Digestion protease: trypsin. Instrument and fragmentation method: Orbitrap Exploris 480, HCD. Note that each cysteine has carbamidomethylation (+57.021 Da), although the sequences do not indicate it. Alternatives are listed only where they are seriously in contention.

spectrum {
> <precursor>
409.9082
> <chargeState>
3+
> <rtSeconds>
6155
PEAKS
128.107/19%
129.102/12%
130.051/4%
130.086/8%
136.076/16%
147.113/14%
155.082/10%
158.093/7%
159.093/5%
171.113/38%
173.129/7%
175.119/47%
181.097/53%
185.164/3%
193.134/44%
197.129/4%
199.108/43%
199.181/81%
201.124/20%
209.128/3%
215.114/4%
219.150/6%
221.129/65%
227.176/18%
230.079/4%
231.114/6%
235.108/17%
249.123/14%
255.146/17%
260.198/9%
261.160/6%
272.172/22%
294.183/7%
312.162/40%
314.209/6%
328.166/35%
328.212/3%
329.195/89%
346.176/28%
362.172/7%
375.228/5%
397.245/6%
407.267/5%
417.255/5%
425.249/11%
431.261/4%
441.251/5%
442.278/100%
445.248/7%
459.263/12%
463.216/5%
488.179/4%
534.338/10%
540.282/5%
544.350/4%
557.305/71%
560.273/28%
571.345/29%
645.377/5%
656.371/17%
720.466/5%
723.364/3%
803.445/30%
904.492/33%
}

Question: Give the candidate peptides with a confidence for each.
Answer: LIPTFVDIGPR
Conf.: high, 99%

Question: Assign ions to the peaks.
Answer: 442.278: y4 | 329.195: y3 | 199.181: a2 | 557.305: y5 | 221.129: internal TF-CO | 181.097: internal PT-H2O | 175.119: y1 | 199.108: internal PT | 171.113: internal IG | 328.166: internal PTF-H2O | 904.492: y8 | 803.445: y7 | 560.273: internal PTFVD | 346.176: internal PTF | 272.172: y2 | 227.176: b2 | 656.371: y6 | 255.146: y2-NH3 | 249.123: internal TF | 459.263: internal IPTF | 425.249: y4-NH3 | 155.082: internal GP | 362.172: internal FVD | 158.093: y1-NH3 | 445.248: internal PTFV | 231.114: internal TF-H2O | 540.282: y5-NH3 | 407.267: b4-H2O | 463.216: internal TFVD

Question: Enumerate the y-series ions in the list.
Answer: y1, y2, y3, y4, y5, y6, y7 and y8.

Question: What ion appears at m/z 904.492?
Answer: For m/z 904.492, the assignment is y8: the last 8 residues (TFVDIGPR), charge 1+.

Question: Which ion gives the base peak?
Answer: m/z 442.278 corresponds to y4, i.e. the last 4 residues (IGPR), charge 1+.